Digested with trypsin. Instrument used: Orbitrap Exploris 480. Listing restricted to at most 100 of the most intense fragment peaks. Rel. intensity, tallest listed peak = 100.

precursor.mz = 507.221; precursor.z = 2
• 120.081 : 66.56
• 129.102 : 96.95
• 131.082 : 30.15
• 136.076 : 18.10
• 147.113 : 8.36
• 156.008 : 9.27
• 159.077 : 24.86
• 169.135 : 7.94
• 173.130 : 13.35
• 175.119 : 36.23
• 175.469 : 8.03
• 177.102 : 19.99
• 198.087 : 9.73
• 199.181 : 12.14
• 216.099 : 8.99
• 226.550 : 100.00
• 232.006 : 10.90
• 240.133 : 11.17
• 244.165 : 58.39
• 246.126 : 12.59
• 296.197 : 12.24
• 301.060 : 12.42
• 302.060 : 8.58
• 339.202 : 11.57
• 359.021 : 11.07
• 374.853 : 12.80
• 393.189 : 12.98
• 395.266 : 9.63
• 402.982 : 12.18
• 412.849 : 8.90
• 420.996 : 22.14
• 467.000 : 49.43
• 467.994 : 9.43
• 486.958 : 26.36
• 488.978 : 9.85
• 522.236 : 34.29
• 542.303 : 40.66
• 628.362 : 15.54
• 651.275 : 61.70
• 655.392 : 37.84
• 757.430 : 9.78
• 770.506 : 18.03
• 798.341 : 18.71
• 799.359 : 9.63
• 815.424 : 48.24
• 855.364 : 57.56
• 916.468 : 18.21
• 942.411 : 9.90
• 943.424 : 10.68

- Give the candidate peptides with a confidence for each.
  ASGFEESMR [99%]

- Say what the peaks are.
  120.081 immonium F
131.082 a2
159.077 b2
175.119 y1
198.087 b3-H2O
216.099 b3
393.189 y3
522.236 y4
651.275 y5
798.341 y6
855.364 y7
942.411 y8

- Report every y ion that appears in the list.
  y1, y3, y4, y5, y6, y7 and y8.

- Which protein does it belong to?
  PROCN-domain-containing protein (DAEQUDRAFT_769279, A0A165LWR8, Daedalea quercina), residues 1539 to 1547 (shared; other genes: 1).

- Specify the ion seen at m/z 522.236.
  m/z 522.236 is y4: the last 4 residues (ESMR), charge 1+.